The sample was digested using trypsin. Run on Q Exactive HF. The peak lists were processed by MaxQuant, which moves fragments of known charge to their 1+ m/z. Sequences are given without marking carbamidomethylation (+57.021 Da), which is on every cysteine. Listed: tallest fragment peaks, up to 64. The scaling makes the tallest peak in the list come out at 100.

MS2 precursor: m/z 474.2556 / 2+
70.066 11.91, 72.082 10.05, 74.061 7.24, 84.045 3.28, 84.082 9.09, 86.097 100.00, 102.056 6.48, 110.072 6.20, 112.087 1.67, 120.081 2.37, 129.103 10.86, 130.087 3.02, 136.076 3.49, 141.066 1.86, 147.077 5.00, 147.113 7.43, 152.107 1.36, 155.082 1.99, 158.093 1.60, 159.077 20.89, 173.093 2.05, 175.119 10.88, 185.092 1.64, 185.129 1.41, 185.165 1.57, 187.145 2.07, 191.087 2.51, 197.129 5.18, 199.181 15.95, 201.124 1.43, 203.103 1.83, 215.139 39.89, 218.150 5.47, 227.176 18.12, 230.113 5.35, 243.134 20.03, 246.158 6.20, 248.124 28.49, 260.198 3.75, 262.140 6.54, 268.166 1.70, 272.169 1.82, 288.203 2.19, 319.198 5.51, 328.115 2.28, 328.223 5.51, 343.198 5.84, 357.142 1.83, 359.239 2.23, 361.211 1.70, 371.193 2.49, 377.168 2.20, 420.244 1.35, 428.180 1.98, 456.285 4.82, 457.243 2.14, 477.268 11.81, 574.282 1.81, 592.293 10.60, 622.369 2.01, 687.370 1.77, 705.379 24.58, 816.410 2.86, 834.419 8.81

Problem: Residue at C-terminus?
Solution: That is lysine (K).

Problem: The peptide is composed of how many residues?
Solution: Length: 9 residues.

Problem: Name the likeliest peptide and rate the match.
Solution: LELDGTTAK - very strong

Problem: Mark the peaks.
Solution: 74.061 (imm(T)) | 84.045 (imm(E-18)) | 84.082 (imm(K-17)) | 86.097 (imm(L/I)) | 102.056 (imm(E)) | 129.103 (y(1)-18) | 130.087 (y(1)-17) | 141.066 (internal-GT-18) | 147.113 (y(1)) | 155.082 (internal-TA-18) | 159.077 (internal-GT) | 173.093 (internal-TA) | 185.092 (internal-TT-18) | 201.124 (y(2)-17) | 203.103 (internal-TT) | 215.139 (a(2)) | 218.150 (y(2)) | 243.134 (b(2)) | 319.198 (y(3)) | 328.223 (a(3)) | 420.244 (y(4)) | 477.268 (y(5)) | 574.282 (y(6)-18) | 592.293 (y(6)) | 687.370 (y(7)-18) | 705.379 (y(7)) | 816.410 (y(8)-18) | 834.419 (y(8))

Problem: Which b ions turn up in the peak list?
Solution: b2.

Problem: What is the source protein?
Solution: Choline oxidase (codA, A0ABY3YZV9), residues 214 to 222.